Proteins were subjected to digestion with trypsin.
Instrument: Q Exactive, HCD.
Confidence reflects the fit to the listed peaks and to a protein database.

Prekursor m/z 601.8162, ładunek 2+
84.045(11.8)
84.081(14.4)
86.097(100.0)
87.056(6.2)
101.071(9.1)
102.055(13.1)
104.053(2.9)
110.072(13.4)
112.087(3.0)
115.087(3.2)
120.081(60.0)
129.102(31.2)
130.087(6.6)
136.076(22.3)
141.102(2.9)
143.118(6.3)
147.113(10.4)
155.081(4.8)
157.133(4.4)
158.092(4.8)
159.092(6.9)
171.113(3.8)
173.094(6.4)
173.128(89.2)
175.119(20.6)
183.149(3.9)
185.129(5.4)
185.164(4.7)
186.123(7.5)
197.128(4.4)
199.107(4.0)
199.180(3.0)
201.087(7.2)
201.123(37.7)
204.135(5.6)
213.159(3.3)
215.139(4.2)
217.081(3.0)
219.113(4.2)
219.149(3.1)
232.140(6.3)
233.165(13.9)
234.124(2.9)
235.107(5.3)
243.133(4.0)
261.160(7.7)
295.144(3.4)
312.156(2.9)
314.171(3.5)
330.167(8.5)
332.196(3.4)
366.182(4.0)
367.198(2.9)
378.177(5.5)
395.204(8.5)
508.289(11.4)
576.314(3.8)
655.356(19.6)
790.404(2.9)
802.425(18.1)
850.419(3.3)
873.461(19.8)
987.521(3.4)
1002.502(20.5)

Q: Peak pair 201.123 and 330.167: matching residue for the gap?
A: Gap 129.044: glutamate (E), residue mass 129.043.

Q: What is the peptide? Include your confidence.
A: SLEAFFLYGR, almost certain, 99%

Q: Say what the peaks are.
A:
- 84.045: immonium E-H2O
- 86.097: immonium L/I
- 102.055: immonium E
- 112.087: immonium R-NH3
- 120.081: immonium F
- 136.076: immonium Y
- 158.092: y1-NH3
- 173.094: internal EA-CO
- 173.128: a2
- 175.119: y1
- 201.087: internal EA
- 201.123: b2
- 215.139: internal LE-CO
- 219.113: internal AF
- 232.140: y2
- 233.165: internal FL-CO
- 243.133: internal LE
- 261.160: internal FL
- 295.144: internal FF
- 312.156: b3-H2O
- 314.171: internal LEA
- 330.167: b3
- 366.182: internal AFF
- 378.177: y3-NH3
- 395.204: y3
- 508.289: y4
- 655.356: y5
- 802.425: y6
- 873.461: y7
- 1002.502: y8

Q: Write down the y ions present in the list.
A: y1, y2, y3, y4, y5, y6, y7 and y8.

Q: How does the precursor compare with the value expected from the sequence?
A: Since the calculated m/z is 601.8139, the error works out to +3.9 ppm.

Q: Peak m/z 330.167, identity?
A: m/z 330.167 = b3; the first 3 residues (SLE), charge 1+.

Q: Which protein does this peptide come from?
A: Gem-associated protein 5 (GEMIN5, Q8TEQ6), residues 1275 to 1284.